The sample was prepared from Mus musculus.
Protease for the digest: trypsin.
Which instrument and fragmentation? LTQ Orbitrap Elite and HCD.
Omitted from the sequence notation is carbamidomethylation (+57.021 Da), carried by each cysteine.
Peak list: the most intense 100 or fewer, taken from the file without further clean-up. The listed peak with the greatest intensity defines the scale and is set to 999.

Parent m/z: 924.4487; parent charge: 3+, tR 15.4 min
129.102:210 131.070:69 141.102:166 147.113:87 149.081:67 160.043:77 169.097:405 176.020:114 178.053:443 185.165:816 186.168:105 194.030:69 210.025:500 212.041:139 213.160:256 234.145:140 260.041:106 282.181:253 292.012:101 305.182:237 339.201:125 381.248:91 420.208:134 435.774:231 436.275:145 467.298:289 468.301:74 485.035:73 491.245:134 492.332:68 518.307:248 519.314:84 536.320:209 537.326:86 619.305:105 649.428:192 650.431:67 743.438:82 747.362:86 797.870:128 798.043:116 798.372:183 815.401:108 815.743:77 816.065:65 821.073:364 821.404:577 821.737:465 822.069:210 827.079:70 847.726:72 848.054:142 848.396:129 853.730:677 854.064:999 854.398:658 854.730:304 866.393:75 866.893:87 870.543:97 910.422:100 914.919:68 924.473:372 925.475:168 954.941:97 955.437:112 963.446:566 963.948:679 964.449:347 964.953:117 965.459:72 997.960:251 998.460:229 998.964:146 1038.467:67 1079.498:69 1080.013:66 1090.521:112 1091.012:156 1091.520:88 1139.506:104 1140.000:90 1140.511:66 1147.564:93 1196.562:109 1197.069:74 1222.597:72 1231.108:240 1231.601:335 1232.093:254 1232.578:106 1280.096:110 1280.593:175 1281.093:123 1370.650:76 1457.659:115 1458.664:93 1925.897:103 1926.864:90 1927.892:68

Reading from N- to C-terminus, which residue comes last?
Lysine (K).

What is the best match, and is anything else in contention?
VIPALGKS(+79.97)PPHHSGFQQYQQADASK [near certain]

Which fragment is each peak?
129.10: y1-H2O+ | 147.11: y1+ | 185.17: a2+ | 186.17: a2+ isotope | 213.16: b2+ | 234.15: y2+ | 282.18: IPA internal | 305.18: y3+ | 339.20: PALG internal | 381.25: b4+ | 420.21: y4+ | 467.30: PALGK internal | 468.30: PALGK internal isotope | 491.25: y5+ | 619.31: y6+ | 747.36: y7+ | 797.87: y14++ | 798.37: y14++ isotope | 853.73: y23+++ | 854.06: y23+++ isotope | 854.40: y23+++ 2nd isotope | 854.73: y23+++ 3rd isotope | 866.39: y15++ | 866.89: y15++ isotope | 910.42: y8+ | 914.92: y16++ | 954.94: y17-NH3++ | 955.44: y17-NH3++ isotope | 963.45: y17++ | 963.95: y17++ isotope | 964.45: y17++ 2nd isotope | 964.95: y17++ 3rd isotope | 997.96: y18-H3PO4++ | 998.46: y18-H3PO4++ isotope | 998.96: y18-H3PO4++ 2nd isotope | 1090.52: y20-H3PO4++ | 1139.51: y20++ | 1140.00: y20++ isotope | 1140.51: y20++ 2nd isotope | 1231.11: y23-H3PO4++ | 1231.60: y23-H3PO4++ isotope | 1232.09: y23-H3PO4++ 2nd isotope | 1280.10: y23++ | 1280.59: y23++ isotope | 1281.09: y23++ 2nd isotope | 1370.65: y12+ | 1457.66: y13+ | 1458.66: y13+ isotope | 1925.90: y17+